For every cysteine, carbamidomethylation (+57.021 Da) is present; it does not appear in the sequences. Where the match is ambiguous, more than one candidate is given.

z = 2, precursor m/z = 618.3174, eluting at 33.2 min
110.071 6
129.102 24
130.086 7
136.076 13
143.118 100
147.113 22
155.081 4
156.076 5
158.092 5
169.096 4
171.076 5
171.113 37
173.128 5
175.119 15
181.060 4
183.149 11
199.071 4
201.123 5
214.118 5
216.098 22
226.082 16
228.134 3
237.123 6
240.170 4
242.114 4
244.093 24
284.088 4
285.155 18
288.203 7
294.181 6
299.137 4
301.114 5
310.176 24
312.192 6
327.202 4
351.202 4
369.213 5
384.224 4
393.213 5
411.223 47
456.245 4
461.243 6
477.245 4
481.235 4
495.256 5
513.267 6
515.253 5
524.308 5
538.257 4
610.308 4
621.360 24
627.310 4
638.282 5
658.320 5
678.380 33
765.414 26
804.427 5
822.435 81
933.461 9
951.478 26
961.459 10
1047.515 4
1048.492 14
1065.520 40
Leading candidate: AVNEGSGPITYK
Confidence: firm
Modifications: none
Mass error: +0.7 ppm
Bond coverage: 10 of 11
Measured neutral mass: 1234.620 Da
Residues the ladder does not order: A1-V2
Peak annotations: y1-H2O 129.102; y1-NH3 130.086; Y immonium 136.076; a2 143.118; y1 147.113; int. GP 155.081; b2 171.113; int. VN 214.118; int. NE-CO 216.098; int. NE-H2O 226.082; int. SGP 242.114; int. NE 244.093; b3 285.155; int. PIT-H2O 294.181; int. GSGP 299.137; int. NEG 301.114; y2 310.176; int. PIT 312.192; int. GPIT 369.213; y3-H2O 393.213; y3 411.223; y4 524.308; y5 621.360; y6 678.380; y7 765.414; y8-H2O 804.427; y8 822.435; y9-H2O 933.461; y9 951.478; y10-H2O 1047.515; y10-NH3 1048.492; y10 1065.520

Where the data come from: Species: Homo sapiens. Sample details: clinical group: histologically normal; time: adult; material: platelets; extract: SDS-PAGE gel protein fractionation; method: gel fractionation, LTQ Orbitrap Elite; fraction: 15. The method of fragmentation was HCD.